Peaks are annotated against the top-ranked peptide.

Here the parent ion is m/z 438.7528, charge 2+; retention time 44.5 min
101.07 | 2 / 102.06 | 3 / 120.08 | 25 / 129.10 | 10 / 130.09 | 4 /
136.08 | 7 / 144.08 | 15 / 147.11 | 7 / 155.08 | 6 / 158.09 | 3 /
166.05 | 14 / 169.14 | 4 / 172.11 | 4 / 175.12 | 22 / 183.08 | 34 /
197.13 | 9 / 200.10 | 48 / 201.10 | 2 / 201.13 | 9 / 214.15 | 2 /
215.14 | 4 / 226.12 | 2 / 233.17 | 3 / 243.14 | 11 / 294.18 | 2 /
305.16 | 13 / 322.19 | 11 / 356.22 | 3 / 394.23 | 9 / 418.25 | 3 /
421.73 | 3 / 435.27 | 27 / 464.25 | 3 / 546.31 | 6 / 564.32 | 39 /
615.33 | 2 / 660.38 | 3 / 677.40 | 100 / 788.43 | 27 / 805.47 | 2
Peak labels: imm. Q = 101.07; imm. E = 102.06; imm. F = 120.08; y(1)-NH3 = 158.09; a(2) = 172.11; y(1) = 175.12; b(2)-NH3 = 183.08; b(2) = 200.10; b(2) 13C = 201.10; LE-CO internal = 215.14; LE internal = 243.14; y(2)-NH3 = 305.16; y(2) = 322.19; LEI internal = 356.22; y(6)-H2O(2+) = 394.23; y(3)-NH3 = 418.25; y(3) = 435.27; y(4)-H2O = 546.31; y(4) = 564.32; y(5)-NH3 = 660.38; y(5) = 677.40; y(6)-NH3 = 788.43
Candidate: AQLEIFR
Probability correct: 0.99
Modified residues: none
Error: +5.2 ppm
Explained intensity: 79%
Protein's organism: Saccharomyces cerevisiae

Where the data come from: The sample was prepared from Saccharomyces cerevisiae. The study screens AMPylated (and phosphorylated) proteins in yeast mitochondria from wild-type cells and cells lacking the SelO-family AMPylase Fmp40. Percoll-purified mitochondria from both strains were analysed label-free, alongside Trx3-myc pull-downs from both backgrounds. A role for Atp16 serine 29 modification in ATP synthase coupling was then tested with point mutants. Recorded for this sample: material: mitochondria; genotype: fmp40 deletion; method: Orbitrap Exploris 480, DDA positive mode. Digestion of the proteins employed trypsin. Fragmentation by HCD.